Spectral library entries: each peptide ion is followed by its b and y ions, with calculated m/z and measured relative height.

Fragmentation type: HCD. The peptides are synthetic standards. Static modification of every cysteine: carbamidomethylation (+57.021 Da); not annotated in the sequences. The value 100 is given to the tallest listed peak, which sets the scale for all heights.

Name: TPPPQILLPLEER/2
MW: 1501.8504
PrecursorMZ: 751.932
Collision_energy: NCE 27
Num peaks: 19
175.119 1 y1
199.108 11 b2
296.160 4 b3
304.162 3 y2
521.272 1 b5
604.356 6 y10++
634.356 1 b6
643.341 5 y5
652.882 100 y11++
701.409 25 y12++
747.440 1 b7
756.425 3 y6
860.524 1 b8
869.509 5 y7
982.593 3 y8
1110.652 1 y9
1199.703 1 b11
1207.704 11 y10
1304.757 27 y11

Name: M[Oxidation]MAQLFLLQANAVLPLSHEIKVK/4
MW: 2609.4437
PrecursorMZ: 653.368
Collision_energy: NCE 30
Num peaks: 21
147.113 21 y1
246.181 9 y2
279.083 13 b2
350.120 16 b3
478.179 21 b4
525.819 74 y9++
582.361 45 y10++
591.263 49 b5
631.895 34 y11++
667.414 19 y12++
724.435 46 y13++
738.331 80 b6
759.954 73 y14++
823.983 33 y15++
840.494 13 y7
851.415 79 b7
880.525 20 y16++
964.499 19 b8
1050.631 100 y9
1163.715 27 y10
1262.783 10 y11

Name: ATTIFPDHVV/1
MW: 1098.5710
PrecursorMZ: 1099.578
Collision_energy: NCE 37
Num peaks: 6
173.092 18 b2
274.140 66 b3
354.214 100 y3
387.224 35 b4
566.293 48 y5
713.362 16 y6